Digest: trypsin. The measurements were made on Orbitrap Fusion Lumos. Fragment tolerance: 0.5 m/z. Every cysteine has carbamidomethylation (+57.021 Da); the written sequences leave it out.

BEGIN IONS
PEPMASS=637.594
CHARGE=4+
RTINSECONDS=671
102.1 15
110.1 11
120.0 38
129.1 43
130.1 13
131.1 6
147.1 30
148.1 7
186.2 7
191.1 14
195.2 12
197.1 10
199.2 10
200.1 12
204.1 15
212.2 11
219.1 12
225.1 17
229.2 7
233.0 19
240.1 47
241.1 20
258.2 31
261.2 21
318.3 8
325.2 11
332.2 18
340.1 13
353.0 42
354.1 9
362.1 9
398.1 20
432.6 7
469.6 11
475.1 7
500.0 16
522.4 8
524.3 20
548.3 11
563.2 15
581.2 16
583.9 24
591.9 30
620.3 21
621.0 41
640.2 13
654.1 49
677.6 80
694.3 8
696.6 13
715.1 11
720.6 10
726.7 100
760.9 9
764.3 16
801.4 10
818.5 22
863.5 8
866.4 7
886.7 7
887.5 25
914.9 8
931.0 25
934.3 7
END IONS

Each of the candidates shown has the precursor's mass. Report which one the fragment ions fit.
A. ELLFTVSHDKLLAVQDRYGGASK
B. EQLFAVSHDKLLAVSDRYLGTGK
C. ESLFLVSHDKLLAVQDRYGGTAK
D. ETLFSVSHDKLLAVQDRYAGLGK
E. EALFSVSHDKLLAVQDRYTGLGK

Candidate B.

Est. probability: 0.99
Annotation:
y1: 147.1
y2: 204.1
y4: 362.1
y5: 475.1
y10++: 548.3
y11++: 583.9
y12++: 640.2
y14++: 760.9
y15++: 818.5
y16+++: 591.9
y17+++: 621.0
y18+++: 654.1
y19+++: 677.6
y21+++: 764.3
b2: 258.2
y1-H2O: 129.1
y6-H2O: 620.3
b2-H2O: 240.1
a1: 102.1
y20+++ or b13++: 726.7
Imm-H: 110.1
Imm-F: 120.0